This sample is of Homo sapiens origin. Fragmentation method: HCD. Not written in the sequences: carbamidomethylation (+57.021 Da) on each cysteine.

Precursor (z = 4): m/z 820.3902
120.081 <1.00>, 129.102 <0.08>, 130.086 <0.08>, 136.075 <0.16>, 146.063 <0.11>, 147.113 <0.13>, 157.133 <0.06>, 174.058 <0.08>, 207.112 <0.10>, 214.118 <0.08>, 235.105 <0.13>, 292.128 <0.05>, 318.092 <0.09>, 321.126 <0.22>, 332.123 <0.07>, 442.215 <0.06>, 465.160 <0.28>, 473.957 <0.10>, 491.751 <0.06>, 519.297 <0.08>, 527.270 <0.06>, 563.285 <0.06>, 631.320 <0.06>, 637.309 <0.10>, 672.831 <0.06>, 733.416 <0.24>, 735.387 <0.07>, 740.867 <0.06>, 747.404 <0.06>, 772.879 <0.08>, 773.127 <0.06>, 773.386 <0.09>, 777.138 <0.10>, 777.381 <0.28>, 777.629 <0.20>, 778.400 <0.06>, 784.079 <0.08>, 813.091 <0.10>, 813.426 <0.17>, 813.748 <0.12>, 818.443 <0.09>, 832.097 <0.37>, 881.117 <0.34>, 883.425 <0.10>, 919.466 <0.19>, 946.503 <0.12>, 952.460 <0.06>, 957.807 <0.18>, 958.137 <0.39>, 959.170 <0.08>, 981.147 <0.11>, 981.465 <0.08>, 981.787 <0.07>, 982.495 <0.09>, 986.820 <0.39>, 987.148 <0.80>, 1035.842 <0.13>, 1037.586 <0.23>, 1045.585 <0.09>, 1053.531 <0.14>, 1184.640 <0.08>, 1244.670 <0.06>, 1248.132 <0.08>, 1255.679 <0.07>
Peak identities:
y1 +K: 147.113
y11: 1037.586
y11^2: 519.297
y12 +F: 1184.640
y13 +A: 1255.679
y15^2 +PL: 733.416
y22^3: 784.079
y23^3 +S: 813.091
y24^3 +G: 832.097
y25^3 +F: 881.117
y26^3 +D: 919.466
y27^3 +D: 957.807
y28^3 +S: 986.820
y29^3 +F: 1035.842
b1 +(ac)-M: 174.058
b2 +F: 321.126
y1-H2O: 129.102
y1-NH3: 130.086
a1: 146.063
int(FGS): 292.128
int(SDD): 318.092
int(FSDD): 465.160
immonium F: 120.081
y23^3 13C: 813.426
y27^3 13C: 958.137
y28^3 13C: 987.148
ID: (ac)-MFSDDFGSFMRPHSEPLAFPARPGGAGNIK
Reliability: 90%
PTMs: acetylation on the N-terminus | Formula: C147H216N40O42S2 | Error: -3.7 ppm | Intensity explained: 63% | Backbone bonds with an ion: 13 of 29 | Source protein: Heat shock protein beta-7 (HSPB7, Q9UBY9) | Taxon: Homo sapiens | Stretches of unproven order: F9-E15, P16-L17, P20-I29